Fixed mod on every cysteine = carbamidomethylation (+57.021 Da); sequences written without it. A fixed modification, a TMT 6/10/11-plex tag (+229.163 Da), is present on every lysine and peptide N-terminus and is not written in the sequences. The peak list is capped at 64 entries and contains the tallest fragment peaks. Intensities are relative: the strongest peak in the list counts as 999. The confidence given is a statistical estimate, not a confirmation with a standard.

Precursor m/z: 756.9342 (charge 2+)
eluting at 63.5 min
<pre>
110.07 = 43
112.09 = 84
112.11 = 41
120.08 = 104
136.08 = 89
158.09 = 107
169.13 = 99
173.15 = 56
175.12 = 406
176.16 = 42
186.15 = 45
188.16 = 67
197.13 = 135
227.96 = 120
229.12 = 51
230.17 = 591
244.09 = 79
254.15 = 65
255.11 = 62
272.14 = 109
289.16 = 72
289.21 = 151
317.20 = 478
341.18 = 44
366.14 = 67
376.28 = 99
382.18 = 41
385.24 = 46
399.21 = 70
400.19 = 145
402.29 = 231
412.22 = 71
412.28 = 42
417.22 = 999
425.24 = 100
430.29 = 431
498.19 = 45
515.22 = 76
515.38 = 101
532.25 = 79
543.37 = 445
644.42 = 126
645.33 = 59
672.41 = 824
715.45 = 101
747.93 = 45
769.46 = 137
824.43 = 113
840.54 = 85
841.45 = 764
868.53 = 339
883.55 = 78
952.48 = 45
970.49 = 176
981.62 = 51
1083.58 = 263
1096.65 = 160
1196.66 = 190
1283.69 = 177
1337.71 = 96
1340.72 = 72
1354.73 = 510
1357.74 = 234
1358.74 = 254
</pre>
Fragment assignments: 175.12 (y1 +R), 289.16 (y2 +N), 417.22 (y3 +Q), 532.25 (y4 +D), 645.33 (y5 +I), 841.45 (y7 +PV), 970.49 (y8 +E), 1083.58 (y9 +L), 1196.66 (y10 +I), 317.20 (b1 +S), 430.29 (b2 +I), 543.37 (b3 +L), 672.41 (b4 +E), 769.46 (b5 +P), 868.53 (b6 +V), 981.62 (b7 +I), 1096.65 (b8 +D), 158.09 (y1-NH3), 272.14 (y2-NH3), 399.21 (y3-H2O), 400.19 (y3-NH3), 515.22 (y4-NH3), 824.43 (y7-NH3), 952.48 (y8-H2O), 412.28 (b2-H2O), 289.21 (a1), 402.29 (a2), 515.38 (a3), 644.42 (a4), 840.54 (a6), 747.93 (p-H2O^2), 169.13 (internal PV-CO), 197.13 (internal PV), 229.12 (internal ID), 244.09 (internal DQ), 425.24 (internal PVID), 112.09 (immonium R-NH3), 230.17 (tag ion)
Potential peptides:
- SILEPVIDQNR - very strong
Mods: only the fixed ones
Molecular formula: C63[13C]4H114N17[15N]O21
Calculated monoisotopic mass: 1511.8510 Da
Mass error: +1.8 ppm
Bond coverage: 10 of 10
Taxon: Drosophila melanogaster
Neutral mass: 1511.854 Da

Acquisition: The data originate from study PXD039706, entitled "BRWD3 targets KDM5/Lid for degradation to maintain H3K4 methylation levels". The sample under study is from Drosophila melanogaster. Conditions of this sample: material: embryos; time: 18-24 h after egg laying; extract: anti-HA immunoprecipitation; mixed conditions: BRWD3-HA IP and Oregon-R control IP, 3 replicates each. The protease here was trypsin. Recorded with HCD fragmentation (instrument: Orbitrap Fusion).